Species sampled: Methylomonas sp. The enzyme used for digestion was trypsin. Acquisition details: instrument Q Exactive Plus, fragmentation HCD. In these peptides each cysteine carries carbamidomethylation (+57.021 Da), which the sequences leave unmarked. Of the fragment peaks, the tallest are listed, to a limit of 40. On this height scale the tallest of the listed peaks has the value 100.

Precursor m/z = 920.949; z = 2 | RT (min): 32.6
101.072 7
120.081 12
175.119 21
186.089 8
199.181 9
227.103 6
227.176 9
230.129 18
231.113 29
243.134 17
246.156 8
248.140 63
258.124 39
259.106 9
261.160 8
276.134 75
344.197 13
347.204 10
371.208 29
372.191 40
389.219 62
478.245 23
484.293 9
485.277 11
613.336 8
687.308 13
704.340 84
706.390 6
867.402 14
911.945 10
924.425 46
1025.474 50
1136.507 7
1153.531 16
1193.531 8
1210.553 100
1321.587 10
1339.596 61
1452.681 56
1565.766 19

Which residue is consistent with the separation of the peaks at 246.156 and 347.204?
That is a gap of 101.048, so it matches threonine (T) (residue mass 101.048).

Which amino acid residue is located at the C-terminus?
R = arginine.

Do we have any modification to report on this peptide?
Negative.

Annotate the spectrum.
y1 +R = 175.119, y2 +A = 246.156, y3 +T = 347.204, y4 +M = 478.245, y6 +PE = 704.340, y7 +Y = 867.402, y8 +G = 924.425, y9 +T = 1025.474, y10 +Q = 1153.531, y11 +G = 1210.553, y12 +E = 1339.596, y13 +L = 1452.681, y14 +I = 1565.766, b2 +QF = 276.134, b3 +I = 389.219, y6-NH3 = 687.308, y10-NH3 = 1136.507, y11-NH3 = 1193.531, y12-H2O = 1321.587, b2-H2O = 258.124, b2-NH3 = 259.106, b3-H2O = 371.208, b3-NH3 = 372.191, b4-H2O = 484.293, b4-NH3 = 485.277, b5-H2O = 613.336, a1 = 101.072, a2 = 248.140, parent-H2O++ = 911.945, int. GQ = 186.089, int. IL-CO = 199.181, int. PE = 227.103, int. IL = 227.176, int. LE = 243.134, int. FI = 261.160, imm F = 120.081

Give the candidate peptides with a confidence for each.
QFILEGQTGYPEMTAR (confidence 0.99)